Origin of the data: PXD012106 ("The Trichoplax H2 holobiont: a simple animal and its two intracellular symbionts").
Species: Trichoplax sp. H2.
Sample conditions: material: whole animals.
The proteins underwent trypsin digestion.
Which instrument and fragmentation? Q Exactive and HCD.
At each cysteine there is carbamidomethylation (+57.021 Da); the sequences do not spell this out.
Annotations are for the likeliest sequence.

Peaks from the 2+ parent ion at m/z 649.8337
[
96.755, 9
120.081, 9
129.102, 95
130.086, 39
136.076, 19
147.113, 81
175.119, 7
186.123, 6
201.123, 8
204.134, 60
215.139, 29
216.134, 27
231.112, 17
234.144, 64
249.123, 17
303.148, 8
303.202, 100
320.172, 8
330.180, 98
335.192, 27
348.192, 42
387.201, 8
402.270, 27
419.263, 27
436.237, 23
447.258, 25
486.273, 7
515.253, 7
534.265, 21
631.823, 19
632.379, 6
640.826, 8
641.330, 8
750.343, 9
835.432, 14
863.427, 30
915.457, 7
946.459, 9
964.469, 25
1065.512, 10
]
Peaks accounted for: {"147.113": "y1 +K", "234.144": "y2 +S", "335.192": "y3 +T", "436.237": "y4 +T", "320.172": "b2 +YR", "534.265": "b4 +VD", "750.343": "b6 +ES", "863.427": "b7 +I", "964.469": "b8 +T", "1065.512": "b9 +T", "129.102": "y1-H2O", "130.086": "y1-NH3", "216.134": "y2-H2O", "303.148": "b2-NH3", "946.459": "b8-H2O", "835.432": "a7", "640.826": "precursor-H2O^2", "641.330": "precursor-NH3^2", "136.076": "Y immonium"}
Leading candidate: YRVDESITTSK
Confidence in the match: confident
Chemical formula: C55H91N15O21; Calculated monoisotopic mass: 1297.6514 Da; Precursor mass error: +1.1 ppm; Intensity explained: 49%; Cleavages seen: 7 of 10; Neutral mass: 1297.653 Da